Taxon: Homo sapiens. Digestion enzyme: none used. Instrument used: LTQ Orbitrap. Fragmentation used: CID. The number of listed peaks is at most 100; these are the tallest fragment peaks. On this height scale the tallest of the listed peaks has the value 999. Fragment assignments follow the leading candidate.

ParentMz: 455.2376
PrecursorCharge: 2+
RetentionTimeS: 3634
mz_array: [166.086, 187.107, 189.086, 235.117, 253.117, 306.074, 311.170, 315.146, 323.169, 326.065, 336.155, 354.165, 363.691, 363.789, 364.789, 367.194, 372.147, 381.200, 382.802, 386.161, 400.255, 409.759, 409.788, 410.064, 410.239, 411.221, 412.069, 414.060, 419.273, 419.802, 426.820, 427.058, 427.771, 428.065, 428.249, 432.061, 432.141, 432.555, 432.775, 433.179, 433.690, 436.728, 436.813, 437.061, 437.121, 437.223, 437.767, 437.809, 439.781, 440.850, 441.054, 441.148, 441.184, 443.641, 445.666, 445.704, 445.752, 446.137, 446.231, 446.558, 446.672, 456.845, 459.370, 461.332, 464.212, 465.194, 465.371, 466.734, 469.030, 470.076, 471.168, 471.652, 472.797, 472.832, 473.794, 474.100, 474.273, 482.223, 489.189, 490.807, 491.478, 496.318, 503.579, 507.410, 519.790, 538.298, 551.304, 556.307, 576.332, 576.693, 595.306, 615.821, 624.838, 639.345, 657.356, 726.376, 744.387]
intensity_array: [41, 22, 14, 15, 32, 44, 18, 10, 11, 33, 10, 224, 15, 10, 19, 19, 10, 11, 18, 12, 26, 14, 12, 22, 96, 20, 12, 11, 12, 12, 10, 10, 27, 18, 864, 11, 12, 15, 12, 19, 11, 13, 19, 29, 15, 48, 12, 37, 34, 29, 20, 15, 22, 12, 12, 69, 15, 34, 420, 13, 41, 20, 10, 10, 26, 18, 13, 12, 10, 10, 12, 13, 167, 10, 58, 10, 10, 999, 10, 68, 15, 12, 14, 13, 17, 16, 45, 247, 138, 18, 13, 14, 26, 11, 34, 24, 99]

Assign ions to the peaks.
482.223 (y4), 428.249 (b5), 446.231 (precursor-H2O++), 556.307 (b6), 354.165 (y3), 744.387 (b8), 410.239 (b5-H2O), 166.086 (y1), 657.356 (b7), 253.117 (y2), 400.255 (a5), 464.212 (y4-H2O), 726.376 (b8-H2O), 187.107 (b2), 465.194 (y4-NH3), 538.298 (b6-H2O), 189.086 (int(TS)), 595.306 (y5), 639.345 (b7-H2O), 336.155 (y3-H2O)

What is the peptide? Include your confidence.
VSAGIQTSF
Certainty: confident
Alternatives: none found

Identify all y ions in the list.
y1, y2, y3, y4 and y5.

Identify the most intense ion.
The ion y4 accounts for m/z 482.223: the last 4 residues (QTSF), charge 1+.

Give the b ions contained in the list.
b2, b5, b6, b7 and b8.